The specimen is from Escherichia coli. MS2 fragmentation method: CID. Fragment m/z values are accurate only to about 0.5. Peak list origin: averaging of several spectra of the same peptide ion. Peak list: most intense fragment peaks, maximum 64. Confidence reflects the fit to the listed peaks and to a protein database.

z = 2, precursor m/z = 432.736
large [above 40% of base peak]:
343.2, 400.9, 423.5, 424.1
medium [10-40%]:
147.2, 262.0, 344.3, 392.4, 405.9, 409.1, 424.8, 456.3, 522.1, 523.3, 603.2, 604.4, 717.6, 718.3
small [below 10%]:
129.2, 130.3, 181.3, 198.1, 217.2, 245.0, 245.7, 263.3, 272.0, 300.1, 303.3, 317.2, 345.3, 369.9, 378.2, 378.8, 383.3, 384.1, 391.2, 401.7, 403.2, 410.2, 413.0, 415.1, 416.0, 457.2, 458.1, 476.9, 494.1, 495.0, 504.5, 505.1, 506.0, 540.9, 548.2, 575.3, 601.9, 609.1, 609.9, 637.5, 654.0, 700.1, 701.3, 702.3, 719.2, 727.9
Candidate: M(+15.99)NFLPVK
How sure: 0.99
Next best: none
PTMs: oxidation on M1
Matched intensity: 50%
Cleavages seen: 4 of 6
Protein: Maltose/maltodextrin import ATP-binding protein MalK (malK, P68187)
Protein's organism: Escherichia coli
Order not fixed by the main ion series: M1-N2, P5-V6
Ions assigned: {"y1": 147.2, "b2-NH3": 245.0, "b2": 262.0, "y3": 343.2, "b3": 409.1, "b3 iso1": 410.2, "precursor-H2O(2+)": 424.1, "y4": 456.3, "y4 iso1": 457.2, "b4-NH3": 505.1, "b4-NH3 iso1": 506.0, "b4": 522.1, "y5": 603.2, "b6-NH3": 701.3, "b6-NH3 iso1": 702.3, "b6": 718.3, "b6 iso1": 719.2}